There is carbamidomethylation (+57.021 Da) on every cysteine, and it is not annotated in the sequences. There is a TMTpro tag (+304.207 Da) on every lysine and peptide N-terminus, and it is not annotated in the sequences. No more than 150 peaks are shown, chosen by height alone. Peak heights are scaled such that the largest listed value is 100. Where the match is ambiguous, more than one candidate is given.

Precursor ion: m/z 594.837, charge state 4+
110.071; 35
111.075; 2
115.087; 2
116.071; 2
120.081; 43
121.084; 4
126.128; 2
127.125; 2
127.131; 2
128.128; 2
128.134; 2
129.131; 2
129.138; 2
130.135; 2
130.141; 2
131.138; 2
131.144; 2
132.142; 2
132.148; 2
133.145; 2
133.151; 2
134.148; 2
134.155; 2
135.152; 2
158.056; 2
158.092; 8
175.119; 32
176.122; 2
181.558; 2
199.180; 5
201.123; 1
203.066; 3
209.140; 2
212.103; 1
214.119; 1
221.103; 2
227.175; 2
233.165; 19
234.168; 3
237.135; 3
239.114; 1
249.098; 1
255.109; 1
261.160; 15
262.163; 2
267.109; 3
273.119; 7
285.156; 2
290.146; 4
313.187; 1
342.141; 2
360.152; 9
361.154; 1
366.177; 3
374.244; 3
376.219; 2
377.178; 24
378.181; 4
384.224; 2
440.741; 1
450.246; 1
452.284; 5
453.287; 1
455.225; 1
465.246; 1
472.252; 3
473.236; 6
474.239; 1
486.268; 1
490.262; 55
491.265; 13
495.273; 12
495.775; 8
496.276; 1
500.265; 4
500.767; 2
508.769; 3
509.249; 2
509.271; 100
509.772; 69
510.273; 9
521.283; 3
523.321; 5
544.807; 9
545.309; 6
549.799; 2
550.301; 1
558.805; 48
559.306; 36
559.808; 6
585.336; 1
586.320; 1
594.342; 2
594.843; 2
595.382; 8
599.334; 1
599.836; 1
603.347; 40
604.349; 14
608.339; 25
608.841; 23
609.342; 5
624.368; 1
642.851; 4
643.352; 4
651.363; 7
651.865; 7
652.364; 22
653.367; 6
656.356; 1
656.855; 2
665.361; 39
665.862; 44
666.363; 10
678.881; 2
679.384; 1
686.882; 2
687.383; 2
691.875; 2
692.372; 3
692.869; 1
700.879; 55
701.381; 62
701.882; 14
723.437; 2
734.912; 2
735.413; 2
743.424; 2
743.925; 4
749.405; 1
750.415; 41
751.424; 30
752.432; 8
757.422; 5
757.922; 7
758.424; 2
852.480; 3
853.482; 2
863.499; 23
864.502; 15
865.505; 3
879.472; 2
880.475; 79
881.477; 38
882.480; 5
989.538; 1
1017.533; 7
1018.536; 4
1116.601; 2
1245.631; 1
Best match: FAEVEHVVNAILFLLSDR [99%]
Molecular formula: C104[13C]7H175N25[15N]2O30
From protein: L-xylulose reductase (DCXR, Q7Z4W1)
Organism: Homo sapiens
Precursor neutral mass: 2375.319 Da
Order taken from the database: V4-E5
What each peak is:
| m/z | ion |
|---|---|
| 175.119 | y_1 |
| 290.146 | y_2 |
| 377.178 | y_3 |
| 490.262 | y_4 |
| 603.347 | y_5 |
| 750.415 | y_6 |
| 863.499 | y_7 |
| 452.284 | b_1 |
| 523.321 | b_2 |
| 652.364 | b_3 |
| 880.475 | b_5 |
| 1017.533 | b_6 |
| 509.271 | b_6^2 |
| 1116.601 | b_7 |
| 558.805 | b_7^2 |
| 608.339 | b_8^2 |
| 665.361 | b_9^2 |
| 700.879 | b_10^2 |
| 757.422 | b_11^2 |
| 158.092 | y_1-NH3 |
| 273.119 | y_2-NH3 |
| 360.152 | y_3-NH3 |
| 472.252 | y_4-H2O |
| 473.236 | y_4-NH3 |
| 585.336 | y_5-H2O |
| 586.320 | y_5-NH3 |
| 500.265 | b_6-H2O^2 |
| 549.799 | b_7-H2O^2 |
| 599.334 | b_8-H2O^2 |
| 656.356 | b_9-H2O^2 |
| 691.875 | b_10-H2O^2 |
| 692.372 | b_10-NH3^2 |
| 624.368 | a_3 |
| 852.480 | a_5 |
| 989.538 | a_6 |
| 199.180 | int IL-CO |
| 201.123 | int LS |
| 203.066 | int SD |
| 209.140 | int HV-CO |
| 214.119 | int VN |
| 227.175 | int IL |
| 233.165 | int LF-CO |
| 237.135 | int HV |
| 239.114 | int EH-CO |
| 249.098 | int EH-H2O |
| 261.160 | int LF |
| 267.109 | int EH |
| 285.156 | int VNA |
| 313.187 | int VVN |
| 366.177 | int VEH |
| 374.244 | int ILF |
| 384.224 | int VVNA |
| 450.246 | int HVVN |
| 465.246 | int VEHV |
| 110.071 | H immonium |
| 120.081 | F immonium |
| 126.128 | reporter |
| 127.125 | reporter |
| 127.131 | reporter |
| 128.128 | reporter |
| 128.134 | reporter |
| 129.131 | reporter |
| 129.138 | reporter |
| 130.135 | reporter |
| 130.141 | reporter |
| 131.138 | reporter |
| 131.144 | reporter |
| 132.142 | reporter |
| 132.148 | reporter |
| 133.145 | reporter |
| 133.151 | reporter |
| 134.148 | reporter |
| 134.155 | reporter |
| 135.152 | reporter |
| 111.075 | H immonium isotope |
| 121.084 | F immonium isotope |
| 176.122 | y_1 isotope |
| 234.168 | int LF-CO isotope |
| 262.163 | int LF isotope |
| 361.154 | y_3-NH3 isotope |
| 378.181 | y_3 isotope |
| 453.287 | b_1 isotope |
| 474.239 | y_4-NH3 isotope |
| 491.265 | y_4 isotope |
| 500.767 | b_6-H2O^2 isotope |
| 509.772 | b_6^2 isotope |
| 510.273 | b_6^2 2nd isotope |
| 550.301 | b_7-H2O^2 isotope |
| 559.306 | b_7^2 isotope |
| 559.808 | b_7^2 2nd isotope |
| 599.836 | b_8-H2O^2 isotope |
| 604.349 | y_5 isotope |
| 608.841 | b_8^2 isotope |
| 609.342 | b_8^2 2nd isotope |
| 653.367 | b_3 isotope |
| 656.855 | b_9-H2O^2 isotope |
| 665.862 | b_9^2 isotope |
| 666.363 | b_9^2 2nd isotope |
| 692.869 | b_10-NH3^2 isotope |
| 701.381 | b_10^2 isotope |
| 701.882 | b_10^2 2nd isotope |
| 751.424 | y_6 isotope |
| 752.432 | y_6 2nd isotope |
| 757.922 | b_11^2 isotope |
| 758.424 | b_11^2 2nd isotope |
| 853.482 | a_5 isotope |
| 864.502 | y_7 isotope |
| 865.505 | y_7 2nd isotope |
| 881.477 | b_5 isotope |
| 882.480 | b_5 2nd isotope |
| 1018.536 | b_6 isotope |

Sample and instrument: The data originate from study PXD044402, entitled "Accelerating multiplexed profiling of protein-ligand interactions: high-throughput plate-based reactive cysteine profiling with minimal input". Sample species: Homo sapiens. Sample conditions: strain: HEK293T; material: cell lysate; extract: DBIA-labelled cysteine peptides, streptavidin enrichment. Proteolysis was carried out with trypsin. Mass spectrometer Orbitrap Eclipse, fragmentation HCD.